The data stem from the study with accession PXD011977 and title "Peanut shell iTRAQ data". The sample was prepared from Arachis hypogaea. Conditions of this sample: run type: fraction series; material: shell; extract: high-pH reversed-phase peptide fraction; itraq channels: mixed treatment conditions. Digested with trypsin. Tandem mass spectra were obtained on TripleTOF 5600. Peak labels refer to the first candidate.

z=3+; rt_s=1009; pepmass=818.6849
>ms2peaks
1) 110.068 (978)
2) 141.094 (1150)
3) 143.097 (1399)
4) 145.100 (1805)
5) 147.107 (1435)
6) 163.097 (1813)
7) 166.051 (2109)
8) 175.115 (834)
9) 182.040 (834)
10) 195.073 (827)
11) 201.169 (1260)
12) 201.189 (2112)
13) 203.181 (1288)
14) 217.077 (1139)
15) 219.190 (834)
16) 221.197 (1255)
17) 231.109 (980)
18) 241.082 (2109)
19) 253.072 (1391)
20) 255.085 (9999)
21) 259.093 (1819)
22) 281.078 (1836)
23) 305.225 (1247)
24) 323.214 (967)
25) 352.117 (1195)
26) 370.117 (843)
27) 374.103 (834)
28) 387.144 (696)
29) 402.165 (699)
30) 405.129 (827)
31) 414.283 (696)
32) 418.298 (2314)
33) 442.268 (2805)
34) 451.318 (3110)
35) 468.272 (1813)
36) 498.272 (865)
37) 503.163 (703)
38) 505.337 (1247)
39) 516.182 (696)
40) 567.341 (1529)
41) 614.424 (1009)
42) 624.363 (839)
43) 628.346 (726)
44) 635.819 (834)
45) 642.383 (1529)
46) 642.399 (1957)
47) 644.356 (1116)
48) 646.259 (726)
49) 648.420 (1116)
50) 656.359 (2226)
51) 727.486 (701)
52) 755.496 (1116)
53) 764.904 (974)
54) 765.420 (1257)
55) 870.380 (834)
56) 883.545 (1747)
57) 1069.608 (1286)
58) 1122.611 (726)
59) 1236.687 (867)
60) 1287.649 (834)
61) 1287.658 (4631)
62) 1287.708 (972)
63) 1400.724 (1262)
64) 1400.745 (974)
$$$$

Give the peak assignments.
y1 166.05, y2 281.08, b1 418.30, b2 505.34, b3 642.38, b5 883.55, b5²⁺ 442.27, b9 1287.65, b10 1400.72, b11²⁺ 764.90, b9-NH3²⁺ 635.82

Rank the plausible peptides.
(itraq8)-LSHLQSSDDIQEEEEEDM(ox)
Confidence: 99%
Also possible: none

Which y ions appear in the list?
y1 and y2.

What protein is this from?
Uncharacterized protein (Ahy_A01g000485, A0A445EKM8), residues 260 to 277; it is shared, with other genes numbering 2.

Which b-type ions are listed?
b1, b2, b3, b5, b9, b10 and b11.